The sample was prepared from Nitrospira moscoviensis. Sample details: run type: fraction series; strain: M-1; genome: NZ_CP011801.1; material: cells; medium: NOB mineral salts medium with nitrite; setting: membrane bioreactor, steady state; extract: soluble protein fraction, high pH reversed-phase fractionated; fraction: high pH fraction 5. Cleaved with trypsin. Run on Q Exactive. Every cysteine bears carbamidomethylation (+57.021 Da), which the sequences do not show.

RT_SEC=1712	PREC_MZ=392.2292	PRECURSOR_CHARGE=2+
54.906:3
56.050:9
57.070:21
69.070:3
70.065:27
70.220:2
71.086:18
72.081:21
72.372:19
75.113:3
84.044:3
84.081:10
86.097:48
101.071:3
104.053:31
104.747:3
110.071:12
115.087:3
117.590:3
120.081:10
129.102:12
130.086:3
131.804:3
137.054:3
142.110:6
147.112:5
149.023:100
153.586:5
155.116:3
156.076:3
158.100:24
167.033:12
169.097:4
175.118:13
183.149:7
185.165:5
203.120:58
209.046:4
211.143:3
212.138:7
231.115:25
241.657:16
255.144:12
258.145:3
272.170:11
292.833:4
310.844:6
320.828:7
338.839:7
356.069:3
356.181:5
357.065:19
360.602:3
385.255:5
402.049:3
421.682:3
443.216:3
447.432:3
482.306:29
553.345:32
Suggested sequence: MVAPLPR
ID confidence: firm, 98%
Chemical formula: C35H62N10O8S; Matched intensity: 47%; Bond coverage: 5 of 6; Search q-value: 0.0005; Organism: Nitrospira moscoviensis; Measured neutral mass: 782.444 Da
Peak annotations: 175.118 y1; 272.170 y2; 385.255 y3; 482.306 y4; 241.657 y4^2; 553.345 y5; 231.115 b2; 255.144 y2-NH3; 203.120 a2; 169.097 internal-AP; 183.149 internal-PL-CO; 211.143 internal-PL; 70.065 immonium P; 72.081 immonium V; 86.097 immonium L/I; 104.053 immonium M